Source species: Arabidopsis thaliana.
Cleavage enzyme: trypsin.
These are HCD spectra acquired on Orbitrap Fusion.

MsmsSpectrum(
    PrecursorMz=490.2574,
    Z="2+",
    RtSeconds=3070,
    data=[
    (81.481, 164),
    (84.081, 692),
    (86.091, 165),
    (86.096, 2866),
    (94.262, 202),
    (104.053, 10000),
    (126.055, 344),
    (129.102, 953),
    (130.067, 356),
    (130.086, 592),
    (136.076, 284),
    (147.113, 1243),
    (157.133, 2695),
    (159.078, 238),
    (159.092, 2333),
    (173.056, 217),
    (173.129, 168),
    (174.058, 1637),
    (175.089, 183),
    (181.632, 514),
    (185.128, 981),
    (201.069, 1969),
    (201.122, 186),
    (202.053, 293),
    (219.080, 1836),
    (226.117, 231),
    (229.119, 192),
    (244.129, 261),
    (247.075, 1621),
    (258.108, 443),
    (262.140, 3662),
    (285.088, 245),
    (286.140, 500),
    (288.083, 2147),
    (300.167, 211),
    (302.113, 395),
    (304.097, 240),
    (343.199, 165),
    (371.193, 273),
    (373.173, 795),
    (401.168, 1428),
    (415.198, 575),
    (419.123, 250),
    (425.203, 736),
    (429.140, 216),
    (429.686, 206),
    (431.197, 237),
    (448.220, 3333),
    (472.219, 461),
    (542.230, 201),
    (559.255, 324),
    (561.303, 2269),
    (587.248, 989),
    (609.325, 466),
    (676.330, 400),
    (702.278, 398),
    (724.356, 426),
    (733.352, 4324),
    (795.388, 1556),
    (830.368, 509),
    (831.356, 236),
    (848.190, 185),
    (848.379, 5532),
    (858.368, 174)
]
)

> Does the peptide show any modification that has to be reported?
Modifications to report: none.

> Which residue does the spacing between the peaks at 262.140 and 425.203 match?
The gap amounts to 163.063; the matching residue is tyrosine (Y) at residue mass 163.063.

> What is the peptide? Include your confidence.
ALADALYDK (confident, 99%)

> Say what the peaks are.
immonium K-NH3 (84.08); immonium L/I (86.10); y1-H2O (129.10); y1-NH3 (130.09); immonium Y (136.08); y1 (147.11); a2 (157.13); b2 (185.13); y2-H2O (244.13); int ADA (258.11); y2 (262.14); a4 (343.20); b4 (371.19); y3 (425.20); y5 (609.33); y6 (724.36); y7 (795.39)
Another precursor seems to contribute: MDGDLWDK [z=2] - b2 (247.08); b3 (304.10); b4 (419.12); y3 (448.22); y4 (561.30); y5 (676.33); y6 (733.35); y7 (848.38)